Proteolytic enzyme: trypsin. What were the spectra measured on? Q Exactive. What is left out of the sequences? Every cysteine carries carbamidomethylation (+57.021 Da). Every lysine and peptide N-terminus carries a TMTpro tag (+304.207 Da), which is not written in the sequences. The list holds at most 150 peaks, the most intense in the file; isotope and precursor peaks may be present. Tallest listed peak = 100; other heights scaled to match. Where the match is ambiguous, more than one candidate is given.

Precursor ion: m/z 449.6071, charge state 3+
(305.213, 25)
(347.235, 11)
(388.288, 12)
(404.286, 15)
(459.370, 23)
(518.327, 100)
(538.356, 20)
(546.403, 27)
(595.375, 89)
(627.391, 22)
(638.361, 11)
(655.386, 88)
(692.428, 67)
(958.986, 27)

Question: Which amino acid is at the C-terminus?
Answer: Lysine (K).

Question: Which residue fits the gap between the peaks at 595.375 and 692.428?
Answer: Difference 97.053, in line with proline (P) (residue mass 97.053).

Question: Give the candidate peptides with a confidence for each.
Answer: VNHPGSK
Estimated confidence: 99%

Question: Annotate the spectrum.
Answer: 538.356 [y2 +SK] | 595.375 [y3 +G] | 692.428 [y4 +P] | 404.286 [b1 +V] | 518.327 [b2 +N] | 655.386 [b3 +H] | 638.361 [b3-NH3] | 627.391 [a3] | 305.213 [whole tag]